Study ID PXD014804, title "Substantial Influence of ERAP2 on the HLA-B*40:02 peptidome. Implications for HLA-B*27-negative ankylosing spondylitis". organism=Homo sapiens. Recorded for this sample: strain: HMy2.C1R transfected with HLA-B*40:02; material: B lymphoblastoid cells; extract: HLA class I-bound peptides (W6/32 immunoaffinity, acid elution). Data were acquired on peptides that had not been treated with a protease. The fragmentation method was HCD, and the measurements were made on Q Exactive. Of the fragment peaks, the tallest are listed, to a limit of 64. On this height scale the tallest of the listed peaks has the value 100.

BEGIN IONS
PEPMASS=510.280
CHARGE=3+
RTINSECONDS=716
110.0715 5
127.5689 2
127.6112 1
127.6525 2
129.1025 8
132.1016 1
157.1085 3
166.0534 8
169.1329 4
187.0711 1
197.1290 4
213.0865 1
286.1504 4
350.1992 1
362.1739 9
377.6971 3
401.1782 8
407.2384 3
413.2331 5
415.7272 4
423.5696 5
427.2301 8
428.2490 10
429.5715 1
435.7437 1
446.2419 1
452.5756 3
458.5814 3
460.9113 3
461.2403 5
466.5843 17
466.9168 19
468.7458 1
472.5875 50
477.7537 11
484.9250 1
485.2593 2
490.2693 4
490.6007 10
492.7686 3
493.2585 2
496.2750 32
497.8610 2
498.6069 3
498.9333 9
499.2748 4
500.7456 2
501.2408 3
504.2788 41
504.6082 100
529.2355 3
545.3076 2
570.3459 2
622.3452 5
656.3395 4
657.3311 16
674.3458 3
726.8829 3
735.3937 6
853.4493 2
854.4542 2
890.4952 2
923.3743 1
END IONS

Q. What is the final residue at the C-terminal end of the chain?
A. The residue is leucine or isoleucine (L/I).

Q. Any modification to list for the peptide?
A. None.

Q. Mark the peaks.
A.
m/z 132.1016: y1
m/z 545.3076: y4
m/z 674.3458: y5
m/z 415.7272: y6²⁺
m/z 622.3452: y9²⁺
m/z 286.1504: b2
m/z 570.3459: b4
m/z 350.1992: b5²⁺
m/z 428.2490: b6²⁺
m/z 492.7686: b7²⁺
m/z 656.3395: y5-H2O
m/z 504.2788: p-H2O³⁺
m/z 504.6082: p-NH3³⁺

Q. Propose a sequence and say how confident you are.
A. REKRERERQEL (99%)
Another precursor seems to contribute: REDQKPVM(+15.99)/2 at m/z 509.75, with y1 166.0534, y3 362.1739, b3 401.1782, y4 490.2693, b4 529.2355, b5 657.3311, b7 853.4493